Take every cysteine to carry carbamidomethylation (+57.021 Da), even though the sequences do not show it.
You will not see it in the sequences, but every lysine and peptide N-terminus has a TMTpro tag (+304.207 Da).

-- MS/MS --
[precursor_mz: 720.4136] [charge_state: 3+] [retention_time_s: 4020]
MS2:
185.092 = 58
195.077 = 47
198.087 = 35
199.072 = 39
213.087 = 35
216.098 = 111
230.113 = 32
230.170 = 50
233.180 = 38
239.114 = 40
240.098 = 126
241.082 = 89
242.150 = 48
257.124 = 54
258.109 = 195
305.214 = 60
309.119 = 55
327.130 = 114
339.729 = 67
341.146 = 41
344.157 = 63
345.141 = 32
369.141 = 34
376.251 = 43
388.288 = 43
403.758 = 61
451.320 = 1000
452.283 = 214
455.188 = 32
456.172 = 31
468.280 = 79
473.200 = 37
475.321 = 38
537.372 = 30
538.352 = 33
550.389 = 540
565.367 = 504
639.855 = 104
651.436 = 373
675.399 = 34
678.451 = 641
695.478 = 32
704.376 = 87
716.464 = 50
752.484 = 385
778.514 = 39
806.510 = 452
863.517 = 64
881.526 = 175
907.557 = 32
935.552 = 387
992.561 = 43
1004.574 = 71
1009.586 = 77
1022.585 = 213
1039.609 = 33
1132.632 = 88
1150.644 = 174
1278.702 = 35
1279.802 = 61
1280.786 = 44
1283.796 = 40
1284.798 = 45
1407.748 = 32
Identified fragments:
198.087: int(SQ-H2O)
216.098: int(SQ)
230.113: int(QE-CO)
240.098: int(QE-H2O)
242.150: int(LQ)
257.124: int(QQ)
258.109: int(QE)
305.214: intact tag
327.130: int(QES-H2O)
344.157: int(SQQ)
345.141: int(QES)
451.320: y1
452.283: b1
473.200: int(QESQ)
537.372: a2
550.389: y2
565.367: b2
651.436: y3
678.451: b3
752.484: y4
778.514: a4
806.510: b4
863.517: y5-H2O
881.526: y5
907.557: a5
935.552: b5
992.561: y6-NH3
1004.574: b6-H2O
1009.586: y6
1022.585: b6
1132.632: b7-H2O
1150.644: b7
1278.702: b8
1407.748: b9
Top candidate: FLLQESQQETTVK
Estimated probability: 0.99
Chemical formula: C84[13C]14H161N19[15N]4O30; Precursor error: +2.7 ppm; Intensity explained: 81%; Bonds covered: 12 of 12; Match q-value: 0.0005; From protein: DmX-like protein 2 (Dmxl2, Q8BPN8); Location: 2176-2188; Taxon: Mus musculus; Neutral mass: 2158.219 Da; Order taken from the database: none

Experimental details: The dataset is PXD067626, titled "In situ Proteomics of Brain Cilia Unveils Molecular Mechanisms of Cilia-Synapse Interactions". Sample from Mus musculus. Protease used: trypsin. Fragmented by HCD.